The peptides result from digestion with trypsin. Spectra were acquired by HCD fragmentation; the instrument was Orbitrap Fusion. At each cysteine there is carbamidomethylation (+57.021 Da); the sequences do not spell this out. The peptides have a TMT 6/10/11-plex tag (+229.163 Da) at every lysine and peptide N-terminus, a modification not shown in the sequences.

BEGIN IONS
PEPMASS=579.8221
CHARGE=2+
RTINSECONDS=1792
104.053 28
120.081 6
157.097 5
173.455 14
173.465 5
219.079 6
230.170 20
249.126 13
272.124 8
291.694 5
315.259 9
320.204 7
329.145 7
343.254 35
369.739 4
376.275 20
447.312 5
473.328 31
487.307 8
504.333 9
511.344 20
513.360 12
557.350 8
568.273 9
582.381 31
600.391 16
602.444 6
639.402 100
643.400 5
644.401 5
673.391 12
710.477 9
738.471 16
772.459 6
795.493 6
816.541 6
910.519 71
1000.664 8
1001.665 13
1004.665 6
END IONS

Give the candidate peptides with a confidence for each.
LPAAGVGDMV 0.99

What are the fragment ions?
104.053 (imm. M); 157.097 (GV internal); 230.170 (cleaved tag); 249.126 (y2); 272.124 (VGD internal); 315.259 (a1); 329.145 (GVGD internal); 343.254 (b1); 511.344 (b3); 582.381 (b4); 639.402 (b5); 710.477 (a6); 738.471 (b6); 795.493 (b7); 910.519 (b8)

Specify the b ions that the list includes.
b1, b3, b4, b5, b6, b7 and b8.

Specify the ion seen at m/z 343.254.
Ion b1 is the peak at m/z 343.254: the first residue (L), charge 1+.